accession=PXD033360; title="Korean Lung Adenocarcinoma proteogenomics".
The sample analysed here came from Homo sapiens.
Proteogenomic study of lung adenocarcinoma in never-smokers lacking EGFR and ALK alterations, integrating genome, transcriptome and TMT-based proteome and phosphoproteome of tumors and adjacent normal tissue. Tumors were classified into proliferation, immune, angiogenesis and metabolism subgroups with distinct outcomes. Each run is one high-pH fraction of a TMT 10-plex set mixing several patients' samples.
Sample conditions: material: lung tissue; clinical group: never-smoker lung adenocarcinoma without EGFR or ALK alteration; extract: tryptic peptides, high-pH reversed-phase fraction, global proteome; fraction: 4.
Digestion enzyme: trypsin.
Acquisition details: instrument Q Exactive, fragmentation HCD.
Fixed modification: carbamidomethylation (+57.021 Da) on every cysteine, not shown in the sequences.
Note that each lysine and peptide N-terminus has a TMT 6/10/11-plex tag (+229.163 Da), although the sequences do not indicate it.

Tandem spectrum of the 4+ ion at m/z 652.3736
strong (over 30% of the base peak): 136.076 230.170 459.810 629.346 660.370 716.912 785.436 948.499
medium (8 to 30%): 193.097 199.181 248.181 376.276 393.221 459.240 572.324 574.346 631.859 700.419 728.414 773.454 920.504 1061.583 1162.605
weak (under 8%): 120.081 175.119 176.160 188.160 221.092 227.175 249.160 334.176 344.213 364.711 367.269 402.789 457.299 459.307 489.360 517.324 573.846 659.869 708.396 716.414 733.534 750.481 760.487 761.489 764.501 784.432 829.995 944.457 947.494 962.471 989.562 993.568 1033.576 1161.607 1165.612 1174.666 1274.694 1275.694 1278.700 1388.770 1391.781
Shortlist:
1. NDLGVGYLLIGDNDNAKK - 99%
Precursor mass error: -1.2 ppm
Backbone bonds with an ion: 17 of 17
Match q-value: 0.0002
Source protein: Aspartyl/asparaginyl beta-hydroxylase (ASPH, Q12797)
Protein positions: 458-475
Observed mass: 2605.465 Da
Order not fixed by the main ion series: none
Identified fragments: 136.076 is imm(Y) | 193.097 is GY-CO internal | 199.181 is LL-CO internal | 221.092 is GY internal | 227.175 is LL internal | 230.170 is cleaved tag | 334.176 is GYL internal | 344.213 is b1 | 367.269 is y2(2+) | 376.276 is y1 | 402.789 is y3(2+) | 459.240 is b2 | 459.810 is y4(2+) | 517.324 is y5(2+) | 572.324 is b3 | 574.346 is y6(2+) | 629.346 is b4 | 631.859 is y7(2+) | 660.370 is y8(2+) | 700.419 is a5 | 708.396 is y9-NH3(2+) | 716.912 is y9(2+) | 728.414 is b5 | 733.534 is y2 | 773.454 is y10(2+) | 785.436 is b6 | 829.995 is y11(2+) | 920.504 is a7 | 948.499 is b7 | 1061.583 is b8 | 1174.666 is b9